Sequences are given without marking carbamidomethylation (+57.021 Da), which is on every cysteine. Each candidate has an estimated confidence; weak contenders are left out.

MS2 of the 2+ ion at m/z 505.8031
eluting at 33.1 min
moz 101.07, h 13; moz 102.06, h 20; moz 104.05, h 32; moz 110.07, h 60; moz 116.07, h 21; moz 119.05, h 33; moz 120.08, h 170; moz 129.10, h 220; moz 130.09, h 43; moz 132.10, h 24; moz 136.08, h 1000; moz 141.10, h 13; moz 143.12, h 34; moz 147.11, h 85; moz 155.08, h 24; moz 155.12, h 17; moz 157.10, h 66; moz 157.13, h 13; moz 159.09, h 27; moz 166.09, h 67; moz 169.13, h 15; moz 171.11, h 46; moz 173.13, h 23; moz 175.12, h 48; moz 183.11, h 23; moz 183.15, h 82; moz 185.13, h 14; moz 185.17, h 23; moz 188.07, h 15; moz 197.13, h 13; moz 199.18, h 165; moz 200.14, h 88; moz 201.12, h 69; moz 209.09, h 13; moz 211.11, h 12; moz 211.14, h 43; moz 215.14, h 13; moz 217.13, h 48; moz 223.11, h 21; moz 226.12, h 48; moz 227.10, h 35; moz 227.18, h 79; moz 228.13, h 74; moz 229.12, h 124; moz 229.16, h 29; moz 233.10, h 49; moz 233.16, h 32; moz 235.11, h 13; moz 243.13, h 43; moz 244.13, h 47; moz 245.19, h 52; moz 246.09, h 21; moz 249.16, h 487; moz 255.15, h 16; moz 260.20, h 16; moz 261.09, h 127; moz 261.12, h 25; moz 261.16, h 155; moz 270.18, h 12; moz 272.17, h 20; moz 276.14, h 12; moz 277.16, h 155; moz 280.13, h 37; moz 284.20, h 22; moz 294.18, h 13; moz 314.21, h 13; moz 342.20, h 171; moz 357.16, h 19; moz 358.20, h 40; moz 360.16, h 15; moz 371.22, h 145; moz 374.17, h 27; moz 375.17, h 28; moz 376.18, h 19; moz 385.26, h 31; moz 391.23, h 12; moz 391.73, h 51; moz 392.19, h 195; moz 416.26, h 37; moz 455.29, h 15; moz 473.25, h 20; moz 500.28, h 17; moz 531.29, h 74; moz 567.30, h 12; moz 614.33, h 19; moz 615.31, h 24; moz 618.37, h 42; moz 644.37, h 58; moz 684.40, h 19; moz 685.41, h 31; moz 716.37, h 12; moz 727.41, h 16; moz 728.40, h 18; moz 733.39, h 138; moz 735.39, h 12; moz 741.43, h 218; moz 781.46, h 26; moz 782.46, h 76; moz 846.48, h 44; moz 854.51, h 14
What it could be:
- VALLNDLPR (fairly high, 90%)
Mods: none
Elemental formula: C45H79N13O13
Theoretical neutral mass: 1009.5920 Da
Intensity explained: 4%
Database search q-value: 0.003
From protein: cAMP-dependent protein kinase regulatory subunit (BCY1, P07278)
Species: Saccharomyces cerevisiae
Observed mass: 1009.592 Da
Order not fixed by the main ion series: V1-A2
Fragment assignments: 143.12 -> a2, 171.11 -> b2, 175.12 -> y1, 255.15 -> y2-NH3, 272.17 -> y2, 284.20 -> b3, 385.26 -> y3, 500.28 -> y4, 614.33 -> y5, 727.41 -> y6

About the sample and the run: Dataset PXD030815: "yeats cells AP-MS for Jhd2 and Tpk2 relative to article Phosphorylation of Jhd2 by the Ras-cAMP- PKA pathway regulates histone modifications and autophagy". Biological source: Saccharomyces cerevisiae. The study asks how glucose availability, via the Ras-cAMP-PKA pathway, regulates histone H3K4 trimethylation through phosphorylation of the demethylase Jhd2 by the PKA subunit Tpk2. Affinity purification-mass spectrometry of tagged Jhd2 and Tpk2 from yeast was used to find interacting proteins and to map Jhd2 phosphorylation sites (S321, S340). Yeast grown in YPD to OD600 1.0; bead-beater lysis; anti-FLAG or IgG bead pull-down of tagged bait; on-bead reduction, alkylation, trypsin digestion; C18 desalting; nanoLC (PepMap C18, 70 min gradient) on Q Exactive HF, DDA; Proteome Discoverer search with phosphosites. Conditions of this sample: material: affinity-purified protein complexes from cell lysate; medium: YPD rich medium; time: grown to OD600 1.0; extract: anti-FLAG or IgG bead affinity purification, on-bead trypsin digest. Protease for the digest: trypsin. The spectra come from Q Exactive HF, and fragmentation was by HCD.